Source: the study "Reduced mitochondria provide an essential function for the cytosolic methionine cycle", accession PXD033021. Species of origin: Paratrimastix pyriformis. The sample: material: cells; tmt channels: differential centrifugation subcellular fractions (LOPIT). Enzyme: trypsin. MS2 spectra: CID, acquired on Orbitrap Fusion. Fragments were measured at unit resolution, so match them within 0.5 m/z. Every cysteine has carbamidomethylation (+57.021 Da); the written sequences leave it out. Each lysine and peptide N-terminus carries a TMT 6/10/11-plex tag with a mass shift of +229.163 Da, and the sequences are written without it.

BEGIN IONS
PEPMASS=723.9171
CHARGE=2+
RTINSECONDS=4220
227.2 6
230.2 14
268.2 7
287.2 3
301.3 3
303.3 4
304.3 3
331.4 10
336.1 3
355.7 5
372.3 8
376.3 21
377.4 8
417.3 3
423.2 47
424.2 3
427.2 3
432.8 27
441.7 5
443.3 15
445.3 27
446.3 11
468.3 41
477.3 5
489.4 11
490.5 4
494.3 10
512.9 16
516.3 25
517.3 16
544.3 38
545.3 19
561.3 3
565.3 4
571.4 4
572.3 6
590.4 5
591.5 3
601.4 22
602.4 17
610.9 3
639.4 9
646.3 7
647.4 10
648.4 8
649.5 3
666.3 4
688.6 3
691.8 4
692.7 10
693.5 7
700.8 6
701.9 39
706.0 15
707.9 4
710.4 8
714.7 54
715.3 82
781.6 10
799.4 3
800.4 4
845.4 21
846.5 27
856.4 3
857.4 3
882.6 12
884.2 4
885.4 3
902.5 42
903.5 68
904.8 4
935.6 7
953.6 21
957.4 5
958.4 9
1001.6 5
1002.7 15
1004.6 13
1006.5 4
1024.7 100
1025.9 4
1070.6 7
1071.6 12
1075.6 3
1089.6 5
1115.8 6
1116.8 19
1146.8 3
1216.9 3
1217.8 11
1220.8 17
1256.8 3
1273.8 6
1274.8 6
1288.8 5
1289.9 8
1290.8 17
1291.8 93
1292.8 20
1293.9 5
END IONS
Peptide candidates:
1. AAAPVAATAAPVAH | very high
PTMs: only the fixed ones | Formula: C62[13C]4H108N17[15N]O18 | Theoretical neutral mass: 1445.8194 Da | Mass error: +0.2 ppm | Intensity explained: 38% | Bond coverage: 11 of 13 | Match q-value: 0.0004 | Protein: Hyaluronan/mRNA-binding protein domain-containing protein (PAPYR_10430, A0ABQ8U5Z8) | Species: Paratrimastix pyriformis | Residues the ladder does not order: P4-V5, P11-V12
Interpreted peaks: 1024.7 b10, 1291.8 b13, 715.3 p-H2O^2, 423.2 y4, 445.3 y10-H2O^2, 953.6 b9, 1292.8 b13 isotope, 1220.8 b12, 443.3 b3, 1004.6 y11, 882.6 b8, 494.3 y5, 781.6 b7, 639.4 b5, 372.3 b2, 710.4 b6, 935.6 b9-H2O, 227.2 y2, 1273.8 b13-H2O, 1274.8 b13-H2O isotope, 666.3 y7, 565.3 y6, 301.3 b1, 1075.6 y12, 1146.8 y13, 424.2 y4 isotope